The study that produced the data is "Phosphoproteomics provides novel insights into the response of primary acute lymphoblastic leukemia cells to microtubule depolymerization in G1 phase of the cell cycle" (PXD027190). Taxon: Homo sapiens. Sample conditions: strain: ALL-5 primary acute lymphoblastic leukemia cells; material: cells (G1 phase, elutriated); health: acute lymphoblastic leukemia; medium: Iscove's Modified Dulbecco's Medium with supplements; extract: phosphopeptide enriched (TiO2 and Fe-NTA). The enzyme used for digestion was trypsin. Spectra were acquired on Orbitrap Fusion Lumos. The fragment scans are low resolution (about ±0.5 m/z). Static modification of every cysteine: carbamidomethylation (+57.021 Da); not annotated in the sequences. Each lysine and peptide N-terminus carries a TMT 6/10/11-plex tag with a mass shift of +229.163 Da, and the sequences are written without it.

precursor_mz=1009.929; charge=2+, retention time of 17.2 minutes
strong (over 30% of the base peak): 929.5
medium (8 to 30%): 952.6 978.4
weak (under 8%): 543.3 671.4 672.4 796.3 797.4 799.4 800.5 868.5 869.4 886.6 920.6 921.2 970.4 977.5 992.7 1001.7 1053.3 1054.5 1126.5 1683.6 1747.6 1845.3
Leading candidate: GAGQQQS(+79.97)QEMM(+15.99)EVDR, tentative; or GAGQQQS(+79.97)QEM(+15.99)MEVDR, tentative
Same sequence; the site is what is uncertain.
Organism: Homo sapiens | Measured neutral mass: 2017.843 Da
What each peak is (first sequence): b7-H3PO4 868.5 | b5 671.4 | b6 799.4 | y6 796.3 | b4 543.3